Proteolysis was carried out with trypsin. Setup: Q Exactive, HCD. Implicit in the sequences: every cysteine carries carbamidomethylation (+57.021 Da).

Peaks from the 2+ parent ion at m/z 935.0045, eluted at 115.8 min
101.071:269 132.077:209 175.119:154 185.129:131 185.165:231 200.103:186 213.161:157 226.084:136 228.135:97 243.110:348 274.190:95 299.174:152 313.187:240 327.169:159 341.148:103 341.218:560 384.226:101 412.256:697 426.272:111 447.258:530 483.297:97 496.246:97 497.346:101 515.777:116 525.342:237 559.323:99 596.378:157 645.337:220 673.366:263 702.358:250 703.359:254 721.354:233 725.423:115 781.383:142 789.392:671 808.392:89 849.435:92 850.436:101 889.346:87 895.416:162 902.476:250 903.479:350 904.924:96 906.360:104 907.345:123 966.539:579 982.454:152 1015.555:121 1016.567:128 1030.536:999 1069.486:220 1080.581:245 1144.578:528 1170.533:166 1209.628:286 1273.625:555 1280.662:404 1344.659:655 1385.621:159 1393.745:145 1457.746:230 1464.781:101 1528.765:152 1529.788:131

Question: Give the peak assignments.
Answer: 175.119 y1 +R, 274.190 y2 +V, 559.323 y5 +GEV, 673.366 y6 +N, 1030.536 y9 +PM[Oxidation]I, 515.777 y9++, 1144.578 y10 +N, 1273.625 y11 +E, 1344.659 y12 +A, 1457.746 y13 +L, 1528.765 y14 +A, 213.161 b2 +LV, 341.218 b3 +Q, 412.256 b4 +A, 525.342 b5 +L, 596.378 b6 +A, 725.423 b7 +E, 966.539 y9-CH4SO, 1080.581 y10-CH4SO, 1209.628 y11-CH4SO, 1280.662 y12-CH4SO, 1393.745 y13-CH4SO, 1464.781 y14-CH4SO, 185.165 a2, 497.346 a5, 299.174 int VQA, 313.187 int QAL, 341.148 int ENP, 384.226 int QALA, 101.071 Q immonium

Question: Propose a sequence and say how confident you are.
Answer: LVQALAENPM[Oxidation]INGEVVR
ID confidence: 90%

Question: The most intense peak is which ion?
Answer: m/z 1030.536 = y9; the last 9 residues (PMINGEVVR), charge 1+.

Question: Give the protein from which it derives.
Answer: 3-hydroxyacyl-CoA dehydrogenase type-2 (HSD17B10, A0A8V0X2T8, Gallus gallus), residues 396 to 412.